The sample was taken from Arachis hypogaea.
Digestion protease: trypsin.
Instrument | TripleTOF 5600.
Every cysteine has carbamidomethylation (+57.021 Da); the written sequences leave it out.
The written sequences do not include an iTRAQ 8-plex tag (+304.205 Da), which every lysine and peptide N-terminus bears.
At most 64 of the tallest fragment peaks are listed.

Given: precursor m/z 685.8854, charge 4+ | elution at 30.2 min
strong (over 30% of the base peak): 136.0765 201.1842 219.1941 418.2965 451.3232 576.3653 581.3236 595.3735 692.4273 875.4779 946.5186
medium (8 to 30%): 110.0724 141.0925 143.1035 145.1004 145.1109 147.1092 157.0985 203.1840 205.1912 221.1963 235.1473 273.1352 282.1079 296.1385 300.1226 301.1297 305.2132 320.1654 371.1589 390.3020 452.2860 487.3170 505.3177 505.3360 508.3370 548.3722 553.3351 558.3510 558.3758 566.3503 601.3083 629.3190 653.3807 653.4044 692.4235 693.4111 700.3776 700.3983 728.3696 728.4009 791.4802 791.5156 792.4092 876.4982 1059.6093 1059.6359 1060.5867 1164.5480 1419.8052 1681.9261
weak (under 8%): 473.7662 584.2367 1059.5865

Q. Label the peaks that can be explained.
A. {"y1": 451.3232, "y2": 508.3370, "y3": 595.3735, "y4": 692.4235, "y5": 791.4802, "y11": 1419.8052, "y13": 1681.9261, "b1": 418.2965, "b2": 505.3360, "b3": 576.3653, "b6": 875.4779, "b7": 946.5186, "b8": 1059.6093, "b2-18": 487.3170, "b3-18": 558.3510, "a1": 390.3020, "a3": 548.3722, "int. VG": 157.0985, "int. HY-28": 273.1352, "int. PSD-18": 282.1079, "int. GTH": 296.1385, "int. PSD": 300.1226, "int. HY": 301.1297, "int. APSD": 371.1589, "H immonium": 110.0724, "Y immonium": 136.0765, "cleaved tag": 305.2132}

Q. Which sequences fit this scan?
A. ISAPSDAIYVGLGTHYVPSGK [secure, 99%]

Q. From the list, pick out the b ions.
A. b1, b2, b3, b6, b7 and b8.